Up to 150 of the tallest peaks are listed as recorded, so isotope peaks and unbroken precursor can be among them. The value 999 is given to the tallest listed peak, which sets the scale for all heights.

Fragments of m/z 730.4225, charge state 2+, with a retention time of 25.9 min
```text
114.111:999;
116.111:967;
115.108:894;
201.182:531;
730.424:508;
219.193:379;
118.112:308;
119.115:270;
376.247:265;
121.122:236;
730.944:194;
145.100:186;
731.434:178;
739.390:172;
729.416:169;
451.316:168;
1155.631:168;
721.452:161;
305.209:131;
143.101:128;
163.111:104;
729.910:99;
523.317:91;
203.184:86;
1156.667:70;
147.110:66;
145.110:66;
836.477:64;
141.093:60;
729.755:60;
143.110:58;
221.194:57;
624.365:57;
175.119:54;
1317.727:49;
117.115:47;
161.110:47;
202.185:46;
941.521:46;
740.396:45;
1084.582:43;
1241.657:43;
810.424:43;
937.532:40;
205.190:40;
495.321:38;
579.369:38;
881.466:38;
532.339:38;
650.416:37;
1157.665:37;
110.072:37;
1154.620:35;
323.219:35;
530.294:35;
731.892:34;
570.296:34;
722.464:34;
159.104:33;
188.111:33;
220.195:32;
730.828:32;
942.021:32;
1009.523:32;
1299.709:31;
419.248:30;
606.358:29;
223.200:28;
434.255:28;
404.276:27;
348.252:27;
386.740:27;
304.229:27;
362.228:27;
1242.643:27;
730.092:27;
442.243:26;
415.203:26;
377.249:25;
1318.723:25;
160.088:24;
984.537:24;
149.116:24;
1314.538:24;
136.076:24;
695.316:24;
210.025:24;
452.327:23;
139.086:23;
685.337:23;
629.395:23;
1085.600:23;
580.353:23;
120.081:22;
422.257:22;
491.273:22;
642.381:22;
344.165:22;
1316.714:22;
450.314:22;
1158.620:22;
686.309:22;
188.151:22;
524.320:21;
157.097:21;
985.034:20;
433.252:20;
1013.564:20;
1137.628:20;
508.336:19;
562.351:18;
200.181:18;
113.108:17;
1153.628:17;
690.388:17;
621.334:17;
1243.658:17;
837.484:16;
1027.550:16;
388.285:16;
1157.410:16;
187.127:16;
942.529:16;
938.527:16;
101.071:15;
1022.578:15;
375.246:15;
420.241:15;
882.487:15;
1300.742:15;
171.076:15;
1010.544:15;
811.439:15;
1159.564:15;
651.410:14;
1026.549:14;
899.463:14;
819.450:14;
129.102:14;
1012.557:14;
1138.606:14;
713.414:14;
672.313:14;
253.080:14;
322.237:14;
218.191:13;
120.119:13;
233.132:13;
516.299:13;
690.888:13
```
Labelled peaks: Imm-Q = 101.071 | tag reporter = 113.108 | tag reporter = 114.111 | tag reporter = 115.108 | tag reporter = 116.111 | tag reporter = 117.115 | tag reporter = 118.112 | tag reporter = 119.115 | tag reporter = 120.119 | tag reporter = 121.122 | a1 = 348.252 | b1 = 376.247 | b1 isotope = 377.249 | y1 = 451.316 | a2 = 495.321 | b2 = 523.317 | b2 isotope = 524.320 | y2-NH3 = 562.351 | y2 = 579.369 | b3-H2O = 606.358 | b3 = 624.365 | y3 = 650.416 | y4 = 721.452 | p++ = 730.424 | b4 = 739.390 | b4 isotope = 740.396 | b5 = 810.424 | y5-NH3 = 819.450 | y5 = 836.477 | y5 isotope = 837.484 | b6 = 881.466 | y6 = 937.532 | b7 = 1009.523 | y7 = 1084.582
Proposed peptide: (itraq8)-AFTN(deam)AAQK(itraq8)
ID confidence: very strong, 99%
Modified residues: an iTRAQ 8-plex tag on the N-terminus, deamidation on N4 and an iTRAQ 8-plex tag on K8; Formula: C51[13C]14H106N16[15N]2O19; Calculated monoisotopic mass: 1458.8292 Da; Mass error: +0.9 ppm; Share of listed intensity explained: 53%; Bond coverage: 7 of 7; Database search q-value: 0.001; From protein: Ribosomal protein L3 (C7M84_022333, A0A3R7PW55); Position in protein: 129-136; Organism: Penaeus vannamei; Neutral mass: 1458.830 Da

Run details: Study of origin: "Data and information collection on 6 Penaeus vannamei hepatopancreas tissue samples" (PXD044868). Sample organism: Penaeus vannamei. Sample details: material: hepatopancreas; treatment: white spot syndrome virus infection; time: 12 h post infection. For digestion, trypsin was used. Analysis was carried out on Q Exactive HF.